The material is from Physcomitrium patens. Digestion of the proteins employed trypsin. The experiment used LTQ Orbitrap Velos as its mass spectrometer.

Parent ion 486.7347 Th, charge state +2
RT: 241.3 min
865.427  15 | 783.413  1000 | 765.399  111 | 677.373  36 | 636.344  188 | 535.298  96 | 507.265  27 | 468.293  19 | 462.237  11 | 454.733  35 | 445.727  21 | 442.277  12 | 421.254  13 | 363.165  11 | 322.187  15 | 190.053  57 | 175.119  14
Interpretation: [Acetyl]-M[Oxidation]FTNVFR
Reliability: confident
Next best: none
Elemental formula: C44H65N11O12S | Calculated mass: 971.4535 Da | Precursor mass error: +1.4 ppm | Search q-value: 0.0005
Assigned peaks: [(175.12, "y1"), (190.05, "b1"), (322.19, "y2"), (363.17, "int FTN"), (421.25, "y3"), (454.73, "precursor-CH4SO²⁺"), (462.24, "int FTNV"), (535.30, "y4"), (636.34, "y5"), (765.40, "y6-H2O"), (783.41, "y6")]